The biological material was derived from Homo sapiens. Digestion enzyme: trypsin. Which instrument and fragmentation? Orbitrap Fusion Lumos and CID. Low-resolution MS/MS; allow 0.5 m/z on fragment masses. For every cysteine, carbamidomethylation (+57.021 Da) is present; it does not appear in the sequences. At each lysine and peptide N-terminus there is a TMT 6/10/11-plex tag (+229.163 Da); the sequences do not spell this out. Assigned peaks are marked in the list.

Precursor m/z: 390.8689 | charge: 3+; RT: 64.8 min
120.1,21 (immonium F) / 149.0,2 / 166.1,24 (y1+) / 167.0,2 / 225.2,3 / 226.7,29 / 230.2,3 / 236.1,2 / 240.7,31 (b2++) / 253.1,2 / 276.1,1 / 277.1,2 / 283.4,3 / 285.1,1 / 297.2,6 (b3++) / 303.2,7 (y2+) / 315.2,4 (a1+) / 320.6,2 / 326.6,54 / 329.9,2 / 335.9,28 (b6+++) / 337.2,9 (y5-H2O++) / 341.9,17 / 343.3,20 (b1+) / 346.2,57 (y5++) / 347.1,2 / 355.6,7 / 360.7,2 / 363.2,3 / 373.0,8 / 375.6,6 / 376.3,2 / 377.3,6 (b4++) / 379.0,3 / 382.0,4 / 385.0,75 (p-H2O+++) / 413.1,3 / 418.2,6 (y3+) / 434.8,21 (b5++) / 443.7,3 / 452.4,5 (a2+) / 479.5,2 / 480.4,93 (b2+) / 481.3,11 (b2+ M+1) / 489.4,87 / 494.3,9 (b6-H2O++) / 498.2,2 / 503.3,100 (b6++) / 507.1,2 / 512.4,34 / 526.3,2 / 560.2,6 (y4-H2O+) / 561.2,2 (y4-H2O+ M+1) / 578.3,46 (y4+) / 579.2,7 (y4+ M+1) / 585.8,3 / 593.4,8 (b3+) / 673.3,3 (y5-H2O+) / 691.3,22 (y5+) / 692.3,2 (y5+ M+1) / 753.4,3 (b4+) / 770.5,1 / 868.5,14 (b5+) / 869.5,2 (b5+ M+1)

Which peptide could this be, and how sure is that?
* LHICDHF: 0.99

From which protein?
Zinc finger CCCH-type antiviral protein 1 (ZC3HAV1, Q7Z2W4), residues 171 to 177.